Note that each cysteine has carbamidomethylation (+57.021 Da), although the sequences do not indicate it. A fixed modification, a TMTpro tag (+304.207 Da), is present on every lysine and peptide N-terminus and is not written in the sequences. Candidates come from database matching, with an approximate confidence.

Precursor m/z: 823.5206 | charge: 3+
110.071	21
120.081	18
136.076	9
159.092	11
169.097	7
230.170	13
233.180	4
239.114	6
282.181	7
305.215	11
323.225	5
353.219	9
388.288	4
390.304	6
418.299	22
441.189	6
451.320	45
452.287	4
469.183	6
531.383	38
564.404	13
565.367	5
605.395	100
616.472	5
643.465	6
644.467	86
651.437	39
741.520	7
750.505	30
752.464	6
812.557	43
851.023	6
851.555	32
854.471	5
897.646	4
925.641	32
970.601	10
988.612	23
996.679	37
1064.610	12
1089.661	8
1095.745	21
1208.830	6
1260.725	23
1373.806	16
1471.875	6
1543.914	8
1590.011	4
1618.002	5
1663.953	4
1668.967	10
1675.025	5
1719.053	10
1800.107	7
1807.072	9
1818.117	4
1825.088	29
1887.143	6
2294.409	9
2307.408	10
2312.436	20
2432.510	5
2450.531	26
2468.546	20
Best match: LLIPAIAVLGNTHTVSIK
Estimated confidence: very high
Precursor error: +0.5 ppm; Matched intensity: 70%; Protein: GPI inositol-deacylase (Pgap1, Q765A7); Location: 858-875; Termini: one end was not made by the enzyme
Identified fragments: 451.320 -> y1 | 564.404 -> y2 | 651.437 -> y3 | 750.505 -> y4 | 851.555 -> y5 | 988.612 -> y6 | 1089.661 -> y7 | 1260.725 -> y9 | 1373.806 -> y10 | 1543.914 -> y12 | 1825.088 -> y15 | 418.299 -> b1 | 531.383 -> b2 | 644.467 -> b3 | 741.520 -> b4 | 812.557 -> b5 | 925.641 -> b6 | 996.679 -> b7 | 1095.745 -> b8 | 1208.830 -> b9 | 1618.002 -> b13 | 1719.053 -> b14 | 1818.117 -> b15 | 970.601 -> y6-H2O | 1807.072 -> y15-H2O | 851.023 -> b14-H2O^2+ | 1800.107 -> b15-H2O | 1887.143 -> b16-H2O | 390.304 -> a1 | 616.472 -> a3 | 897.646 -> a6 | 1590.011 -> a13 | 2468.546 -> precursor | 169.097 -> int(PA) | 239.114 -> int(TH) | 282.181 -> int(IPA) | 353.219 -> int(PAIA) | 452.287 -> int(PAIAV) | 110.071 -> immonium H | 305.215 -> intact tag

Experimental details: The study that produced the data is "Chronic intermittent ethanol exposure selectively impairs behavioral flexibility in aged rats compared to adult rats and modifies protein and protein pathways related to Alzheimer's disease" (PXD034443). Taxonomy: Rattus norvegicus. The sample: material: hippocampus; time: young adult (8 weeks old at start); tmt mix: ethanol gavage and water gavage rats; fraction: 11. The digest was prepared with trypsin. The instrument in this experiment was Q Exactive HF.